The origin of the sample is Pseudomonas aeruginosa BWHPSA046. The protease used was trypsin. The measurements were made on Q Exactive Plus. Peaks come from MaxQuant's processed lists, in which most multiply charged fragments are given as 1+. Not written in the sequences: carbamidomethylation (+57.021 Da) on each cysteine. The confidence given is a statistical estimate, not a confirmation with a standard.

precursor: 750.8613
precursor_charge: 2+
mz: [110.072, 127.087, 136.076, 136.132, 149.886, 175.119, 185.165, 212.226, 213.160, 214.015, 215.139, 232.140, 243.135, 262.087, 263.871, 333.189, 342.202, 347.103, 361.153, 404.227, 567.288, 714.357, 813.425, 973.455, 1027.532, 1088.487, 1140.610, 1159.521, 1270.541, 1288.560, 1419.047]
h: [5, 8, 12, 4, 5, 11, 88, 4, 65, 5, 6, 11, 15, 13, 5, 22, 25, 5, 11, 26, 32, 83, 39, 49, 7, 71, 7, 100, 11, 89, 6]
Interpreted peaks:
y10: 1159.521
y11: 1288.560
a2: 185.165
y6: 714.357
y9: 1088.487
b2: 213.160
y8: 973.455
y7: 813.425
y5: 567.288
y4: 404.227
b3: 342.202
y3: 333.189
internal LE: 243.135
immonium Y: 136.076
y2: 232.140
y1: 175.119
y11-H2O: 1270.541
internal LE-CO: 215.139
internal ADC: 347.103
First choice: VLEADCVFYATGR (confidence 99%)
Monoisotopic mass: 1499.7079 Da; Precursor mass error: +0.1 ppm; Explained intensity: 91%; Cleavages seen: 11 of 12; Source protein: Glutathione reductase (gor, P23189); Protein positions: 250-262